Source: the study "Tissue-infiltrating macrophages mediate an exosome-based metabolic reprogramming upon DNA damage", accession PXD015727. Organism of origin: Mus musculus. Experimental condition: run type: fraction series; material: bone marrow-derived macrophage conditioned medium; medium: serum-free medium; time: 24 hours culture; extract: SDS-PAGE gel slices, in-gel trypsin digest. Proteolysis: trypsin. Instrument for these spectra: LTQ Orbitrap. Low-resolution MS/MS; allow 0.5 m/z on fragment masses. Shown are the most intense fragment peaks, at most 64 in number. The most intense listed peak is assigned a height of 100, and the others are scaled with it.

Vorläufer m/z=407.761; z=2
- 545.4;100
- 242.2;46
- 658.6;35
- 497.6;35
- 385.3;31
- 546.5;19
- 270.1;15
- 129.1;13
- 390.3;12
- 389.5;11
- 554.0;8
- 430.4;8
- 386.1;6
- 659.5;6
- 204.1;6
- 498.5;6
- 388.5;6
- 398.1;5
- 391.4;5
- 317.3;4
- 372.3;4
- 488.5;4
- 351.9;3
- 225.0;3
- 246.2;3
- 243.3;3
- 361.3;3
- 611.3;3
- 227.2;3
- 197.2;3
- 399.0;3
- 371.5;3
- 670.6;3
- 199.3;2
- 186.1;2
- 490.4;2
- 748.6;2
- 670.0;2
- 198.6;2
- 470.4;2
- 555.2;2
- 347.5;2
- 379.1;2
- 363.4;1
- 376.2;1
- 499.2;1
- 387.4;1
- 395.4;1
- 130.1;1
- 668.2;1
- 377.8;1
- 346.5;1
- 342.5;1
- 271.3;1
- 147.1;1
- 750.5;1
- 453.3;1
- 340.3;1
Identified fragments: 204.1 (y2 +GK), 317.3 (y3 +L), 430.4 (y4 +I), 545.4 (y5 +D), 658.6 (y6 +L), 270.1 (b2 +(+57.02)-VL), 385.3 (b3 +D), 611.3 (b5 +IL), 186.1 (y2-H2O), 242.2 (a2), 129.1 (a1 or y1-H2O), 386.1 (b3 13C), 546.5 (y5 13C), 659.5 (y6 13C)
Possible identities:
* (+57.02)-VLDILGK: 0.85
Modifications: carbamidomethylation on the N-terminus; Matched intensity: 65%; Bond coverage: 5 of 6; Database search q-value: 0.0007; Protein: Nicotinamide phosphoribosyltransferase (Nampt, Q99KQ4); Position in protein: 324-330; Residues whose order the peaks leave open: G6-K7